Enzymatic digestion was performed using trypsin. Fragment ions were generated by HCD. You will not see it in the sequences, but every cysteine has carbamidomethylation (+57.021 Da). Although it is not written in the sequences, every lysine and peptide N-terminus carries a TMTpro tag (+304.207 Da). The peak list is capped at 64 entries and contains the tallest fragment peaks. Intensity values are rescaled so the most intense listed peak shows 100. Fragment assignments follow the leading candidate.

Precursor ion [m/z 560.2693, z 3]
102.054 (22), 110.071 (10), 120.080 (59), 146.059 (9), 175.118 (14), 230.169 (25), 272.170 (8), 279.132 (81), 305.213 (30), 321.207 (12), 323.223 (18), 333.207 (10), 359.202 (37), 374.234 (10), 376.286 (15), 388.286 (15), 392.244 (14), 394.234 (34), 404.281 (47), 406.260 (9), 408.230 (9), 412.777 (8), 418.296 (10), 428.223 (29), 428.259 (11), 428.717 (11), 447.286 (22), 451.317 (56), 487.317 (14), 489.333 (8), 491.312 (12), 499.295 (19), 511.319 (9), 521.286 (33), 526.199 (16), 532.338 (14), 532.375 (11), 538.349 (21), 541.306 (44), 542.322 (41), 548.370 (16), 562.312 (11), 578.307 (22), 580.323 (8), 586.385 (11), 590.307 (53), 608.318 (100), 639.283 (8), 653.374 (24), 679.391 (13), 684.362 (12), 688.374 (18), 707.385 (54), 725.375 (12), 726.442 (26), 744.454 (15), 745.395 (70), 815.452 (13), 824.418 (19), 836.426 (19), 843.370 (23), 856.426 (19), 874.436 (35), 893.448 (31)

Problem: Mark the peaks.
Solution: {"175.118": "y1 +R", "359.202": "y3 +PS", "526.199": "y4 +S(+79.97)", "639.283": "y5 +L", "843.370": "y7 +GF", "392.244": "b1 +S", "521.286": "b2 +E", "608.318": "b3 +S", "707.385": "b4 +V", "836.426": "b5 +E", "893.448": "b6 +G", "428.223": "y4-H3PO4", "541.306": "y5-H3PO4", "688.374": "y6-H3PO4", "745.395": "y7-H3PO4", "874.436": "y8-H3PO4", "590.307": "b3-H2O", "580.323": "a3", "679.391": "a4", "102.054": "imm. E", "120.080": "imm. F", "305.213": "whole tag"}

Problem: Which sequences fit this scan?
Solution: SESVEGFLS(+79.97)PSR (0.98)